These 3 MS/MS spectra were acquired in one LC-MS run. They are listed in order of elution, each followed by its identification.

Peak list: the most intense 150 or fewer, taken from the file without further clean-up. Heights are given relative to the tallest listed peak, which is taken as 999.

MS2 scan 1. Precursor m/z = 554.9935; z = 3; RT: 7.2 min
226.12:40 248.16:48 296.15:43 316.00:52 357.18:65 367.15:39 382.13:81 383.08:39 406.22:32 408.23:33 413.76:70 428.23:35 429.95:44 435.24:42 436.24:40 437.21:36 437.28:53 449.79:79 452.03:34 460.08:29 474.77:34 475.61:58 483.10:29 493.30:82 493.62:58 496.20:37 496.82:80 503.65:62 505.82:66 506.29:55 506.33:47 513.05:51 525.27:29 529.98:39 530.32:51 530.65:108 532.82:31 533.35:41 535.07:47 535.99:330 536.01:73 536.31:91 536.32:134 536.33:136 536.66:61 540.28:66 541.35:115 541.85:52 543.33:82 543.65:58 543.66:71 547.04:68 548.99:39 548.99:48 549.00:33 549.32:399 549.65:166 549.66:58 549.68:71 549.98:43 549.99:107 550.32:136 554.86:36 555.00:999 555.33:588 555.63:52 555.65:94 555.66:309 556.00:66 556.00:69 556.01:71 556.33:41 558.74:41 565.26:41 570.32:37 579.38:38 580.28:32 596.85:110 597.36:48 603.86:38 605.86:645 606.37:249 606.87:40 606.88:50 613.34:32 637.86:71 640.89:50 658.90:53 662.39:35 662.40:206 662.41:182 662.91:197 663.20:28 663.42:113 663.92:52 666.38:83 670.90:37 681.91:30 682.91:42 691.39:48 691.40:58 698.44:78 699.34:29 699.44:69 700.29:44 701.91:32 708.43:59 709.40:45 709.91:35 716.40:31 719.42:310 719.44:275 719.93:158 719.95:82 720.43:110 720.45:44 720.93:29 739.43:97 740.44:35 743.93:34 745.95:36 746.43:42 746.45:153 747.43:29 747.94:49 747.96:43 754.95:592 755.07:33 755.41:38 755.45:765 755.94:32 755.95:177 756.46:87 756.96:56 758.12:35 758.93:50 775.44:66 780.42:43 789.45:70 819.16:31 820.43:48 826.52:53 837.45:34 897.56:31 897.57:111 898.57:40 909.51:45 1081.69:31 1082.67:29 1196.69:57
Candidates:
1) GPANLEAIAKKGKHTK (prob. 0.99)
Elemental formula: C73H127N23O21 | Cleavages seen: 12 of 15 | Organism: Mus musculus
Fragment ions:
y2 +TK	248.16
y6	698.44
y7 +K	826.52
y7^2	413.76
y8 +A	897.57
y9^2 +I	505.82
y10 +A	1081.69
y10^2	541.35
y11^2 +E	605.86
y12^2 +L	662.41
y13^2 +N	719.42
y14^2 +A	754.95
y15^3 +P	535.99
b3 +GPA	226.12
b9	837.45
b15^2	758.93
y9-H2O^2	496.82
y11-H2O^2	596.85
y14-H2O^2	745.95
y14-NH3^2	746.43
b5-H2O	435.24
b6-NH3	565.26
b9-NH3	820.43
b10-NH3^2	474.77
precursor-H2O^3	548.99
precursor-NH3^3	549.32
internal-NLE	357.18
internal-PANLE	525.27
y15^3+i	536.32
y15^3+2i	536.66
y10^2+i	541.85
precursor-NH3^3+i	549.66
precursor-NH3^3+2i	549.99
precursor-NH3^3+3i	550.32
y11-H2O^2+i	597.36
y11^2+i	606.37
y11^2+2i	606.87
y14^2+i	755.45
y14^2+2i	755.95
y14^2+3i	756.46

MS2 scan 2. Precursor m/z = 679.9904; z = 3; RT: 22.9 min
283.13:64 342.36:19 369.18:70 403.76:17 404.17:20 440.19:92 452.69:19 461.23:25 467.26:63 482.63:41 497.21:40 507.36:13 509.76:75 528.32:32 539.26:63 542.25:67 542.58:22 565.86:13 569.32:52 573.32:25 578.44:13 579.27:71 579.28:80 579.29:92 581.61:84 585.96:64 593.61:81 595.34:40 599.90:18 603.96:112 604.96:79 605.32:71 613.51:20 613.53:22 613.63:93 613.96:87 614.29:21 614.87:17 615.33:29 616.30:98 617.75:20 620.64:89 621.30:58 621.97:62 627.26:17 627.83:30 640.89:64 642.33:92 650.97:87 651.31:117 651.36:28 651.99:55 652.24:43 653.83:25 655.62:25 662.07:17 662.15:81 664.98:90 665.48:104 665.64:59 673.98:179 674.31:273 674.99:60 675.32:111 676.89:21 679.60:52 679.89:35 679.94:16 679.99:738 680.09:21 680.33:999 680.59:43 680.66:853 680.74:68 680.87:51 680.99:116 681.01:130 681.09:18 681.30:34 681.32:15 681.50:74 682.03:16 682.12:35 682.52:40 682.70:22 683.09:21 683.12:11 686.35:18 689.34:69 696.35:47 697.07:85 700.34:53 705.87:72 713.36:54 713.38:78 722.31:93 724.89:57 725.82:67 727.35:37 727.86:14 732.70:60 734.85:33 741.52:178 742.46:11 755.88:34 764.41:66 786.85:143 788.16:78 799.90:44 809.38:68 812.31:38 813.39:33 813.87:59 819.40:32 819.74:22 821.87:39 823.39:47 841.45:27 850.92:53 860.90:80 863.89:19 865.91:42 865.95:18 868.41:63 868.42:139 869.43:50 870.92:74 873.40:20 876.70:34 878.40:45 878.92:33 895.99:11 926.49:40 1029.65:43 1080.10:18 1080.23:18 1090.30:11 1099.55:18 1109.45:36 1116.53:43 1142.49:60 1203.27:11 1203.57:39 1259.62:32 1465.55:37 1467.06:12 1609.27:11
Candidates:
1) SSGAHGEEGSARMWKALTY (prob. 0.99)
Elemental formula: C87H132N26O29S | Cleavages seen: 9 of 18 | Organism: Mus musculus
Fragment ions:
y2 +TY	283.13
y4 +AL	467.26
y5 +K	595.34
y11^2	642.33
y14^2 +GEE	799.90
y15^2 +H	868.42
b5	440.19
b6 +G	497.21
b9 +EEG	812.31
b14^2	722.31
b16^2 +KA	821.87
b17^2 +L	878.40
y6-NH3	764.41
y10-NH3^2	605.32
b12-NH3	1109.45
precursor-H2O^3	673.98
precursor-NH3^3	674.31
precursor^3	679.99
precursor^3+i	680.33
precursor^3+2i	680.66
precursor^3+3i	680.99

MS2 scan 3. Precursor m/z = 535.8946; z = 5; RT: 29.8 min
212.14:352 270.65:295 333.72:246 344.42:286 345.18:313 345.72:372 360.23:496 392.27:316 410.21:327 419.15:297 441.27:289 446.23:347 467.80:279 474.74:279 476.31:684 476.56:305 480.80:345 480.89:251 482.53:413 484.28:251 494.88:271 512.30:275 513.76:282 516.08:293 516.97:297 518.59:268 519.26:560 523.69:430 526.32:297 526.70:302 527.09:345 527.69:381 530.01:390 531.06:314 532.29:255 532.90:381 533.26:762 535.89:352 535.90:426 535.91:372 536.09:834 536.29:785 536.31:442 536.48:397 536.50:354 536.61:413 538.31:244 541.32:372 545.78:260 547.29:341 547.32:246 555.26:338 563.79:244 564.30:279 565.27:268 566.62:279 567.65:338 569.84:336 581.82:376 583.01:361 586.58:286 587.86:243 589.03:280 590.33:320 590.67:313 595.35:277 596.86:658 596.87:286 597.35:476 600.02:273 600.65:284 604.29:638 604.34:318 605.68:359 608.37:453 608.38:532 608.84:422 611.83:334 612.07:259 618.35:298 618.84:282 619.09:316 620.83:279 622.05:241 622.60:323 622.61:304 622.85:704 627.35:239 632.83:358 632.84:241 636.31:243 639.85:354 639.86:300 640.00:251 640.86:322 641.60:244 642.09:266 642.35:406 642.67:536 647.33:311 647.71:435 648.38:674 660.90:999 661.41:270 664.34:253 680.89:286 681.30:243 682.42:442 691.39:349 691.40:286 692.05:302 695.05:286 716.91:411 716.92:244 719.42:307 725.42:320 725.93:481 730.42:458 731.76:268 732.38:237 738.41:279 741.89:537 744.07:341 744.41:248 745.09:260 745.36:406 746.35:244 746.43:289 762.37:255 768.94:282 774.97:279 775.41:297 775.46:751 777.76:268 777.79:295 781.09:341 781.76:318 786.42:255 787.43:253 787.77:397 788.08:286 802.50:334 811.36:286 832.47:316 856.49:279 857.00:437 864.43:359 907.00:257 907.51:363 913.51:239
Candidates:
1) TSKESAMKTYVEKVDELKKKYGI (prob. 0.99)
Elemental formula: C119H199N29O38S | Cleavages seen: 15 of 22 | Organism: Mus musculus
Fragment ions:
y5	608.38
y9^2	547.32
y10^2 +V	596.86
y11^2 +K	660.90
y12^2 +E	725.42
y13^2 +V	774.97
y13^3	516.97
y14^2 +Y	856.49
y15^2 +T	907.00
y16^3 +K	647.71
y17^3 +M	691.39
y19^3 +SA	744.07
b4	446.23
b5 +S	533.26
b6 +A	604.29
b15^3	566.62
b17^3 +EL	647.33
b20^3 +KKK	775.41
y6-NH3^2	360.23
y8-H2O^2	480.80
y9-H2O^2	538.31
y10-H2O^2	587.86
y12-NH3^2	716.91
b10-H2O^2	555.26
precursor-H2O^5	532.29
precursor^5	535.90
internal-SKE	345.18
precursor^5+i	536.09
y12^2+i	725.93
y14^2+i	857.00

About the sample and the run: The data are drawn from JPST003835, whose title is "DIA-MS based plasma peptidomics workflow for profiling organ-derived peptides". Taxonomy: Mus musculus. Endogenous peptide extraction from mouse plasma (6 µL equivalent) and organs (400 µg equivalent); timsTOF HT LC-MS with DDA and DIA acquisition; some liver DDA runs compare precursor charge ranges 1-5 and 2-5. Was there a digestion step? No, the peptides were measured without protease treatment. For these measurements the instrument was timsTOF HT.